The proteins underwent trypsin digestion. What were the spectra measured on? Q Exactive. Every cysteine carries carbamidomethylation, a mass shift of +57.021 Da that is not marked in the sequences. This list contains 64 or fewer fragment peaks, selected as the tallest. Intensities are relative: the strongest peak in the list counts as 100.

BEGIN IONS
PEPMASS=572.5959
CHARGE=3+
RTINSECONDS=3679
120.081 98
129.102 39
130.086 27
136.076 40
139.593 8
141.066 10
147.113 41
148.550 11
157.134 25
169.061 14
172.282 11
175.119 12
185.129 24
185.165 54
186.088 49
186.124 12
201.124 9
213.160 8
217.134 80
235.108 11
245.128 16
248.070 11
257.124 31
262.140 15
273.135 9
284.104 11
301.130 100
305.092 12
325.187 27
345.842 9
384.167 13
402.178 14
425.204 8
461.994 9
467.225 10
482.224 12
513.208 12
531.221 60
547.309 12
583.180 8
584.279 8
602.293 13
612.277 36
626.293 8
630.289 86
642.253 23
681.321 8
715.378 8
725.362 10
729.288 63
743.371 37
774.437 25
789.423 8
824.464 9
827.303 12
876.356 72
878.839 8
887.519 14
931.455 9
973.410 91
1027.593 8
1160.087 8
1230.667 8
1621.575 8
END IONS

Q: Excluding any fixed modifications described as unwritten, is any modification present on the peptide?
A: None.

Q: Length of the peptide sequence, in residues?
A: The peptide is 14 residues long.

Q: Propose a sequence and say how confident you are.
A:
1. YHTEVIPFSCGYDK, near certain, 99%

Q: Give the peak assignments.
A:
immonium F: 120.081
y1-H2O: 129.102
y1-NH3: 130.086
immonium Y: 136.076
y1: 147.113
int VI-CO: 185.165
int VI: 213.160
int PF-CO: 217.134
int FS: 235.108
int PF: 245.128
int SC: 248.070
y2: 262.140
a2: 273.135
b2: 301.130
int SCG: 305.092
b3-H2O: 384.167
b3: 402.178
y3: 425.204
int HTEV: 467.225
y4: 482.224
b4-H2O: 513.208
b4: 531.221
y10-H2O^2: 584.279
a5: 602.293
b5-H2O: 612.277
b5: 630.289
y5: 642.253
a6: 715.378
b6-H2O: 725.362
y6: 729.288
b6: 743.371
y7: 876.356
y8: 973.410

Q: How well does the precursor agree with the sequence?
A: The deviation from the calculated m/z of 572.5960 is -0.1 ppm.

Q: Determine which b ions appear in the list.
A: b2, b3, b4, b5 and b6.

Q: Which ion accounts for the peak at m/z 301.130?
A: m/z 301.130 represents b2, namely the first 2 residues (YH), charge 1+.

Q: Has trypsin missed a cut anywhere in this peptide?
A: Zero missed sites.